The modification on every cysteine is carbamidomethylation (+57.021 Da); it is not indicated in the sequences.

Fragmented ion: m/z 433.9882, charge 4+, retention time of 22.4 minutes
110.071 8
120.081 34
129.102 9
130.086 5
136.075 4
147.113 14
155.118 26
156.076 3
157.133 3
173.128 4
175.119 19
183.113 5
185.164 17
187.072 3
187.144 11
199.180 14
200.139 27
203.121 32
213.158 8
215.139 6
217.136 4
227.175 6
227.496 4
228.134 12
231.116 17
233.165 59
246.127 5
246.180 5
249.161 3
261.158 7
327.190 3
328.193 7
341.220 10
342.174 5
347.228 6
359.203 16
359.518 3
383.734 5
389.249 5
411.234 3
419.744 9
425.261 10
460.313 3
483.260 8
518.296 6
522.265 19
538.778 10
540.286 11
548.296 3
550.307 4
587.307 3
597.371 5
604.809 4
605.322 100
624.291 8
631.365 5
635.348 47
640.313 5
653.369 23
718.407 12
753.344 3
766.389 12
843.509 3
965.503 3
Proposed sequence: NILLADQGSSHHITVK
Estimated confidence: firm, 99%
Theoretical neutral mass: 1731.9268 Da; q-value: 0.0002; Protein match: Desmoplakin (DSP, E1BKT9); Taxon: Bos taurus; Measured neutral mass: 1731.924 Da
Identified fragments:
147.113  y1 +K
246.180  y2 +V
347.228  y3 +T
460.313  y4 +I
597.371  y5 +H
411.234  y7²⁺ +SH
483.260  y9²⁺ +GS
604.809  y11²⁺ +DQ
228.134  b2 +NI
341.220  b3 +L
129.102  y1-H2O
130.086  y1-NH3
359.203  y6-NH3²⁺
538.778  y10-NH3²⁺
200.139  a2
110.071  immonium H

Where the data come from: The sample was obtained from Bos taurus. Sample details: strain: Holstein; material: rumen epithelium. Protease for the digest: trypsin. The spectra come from Q Exactive HF, and fragmentation was by HCD.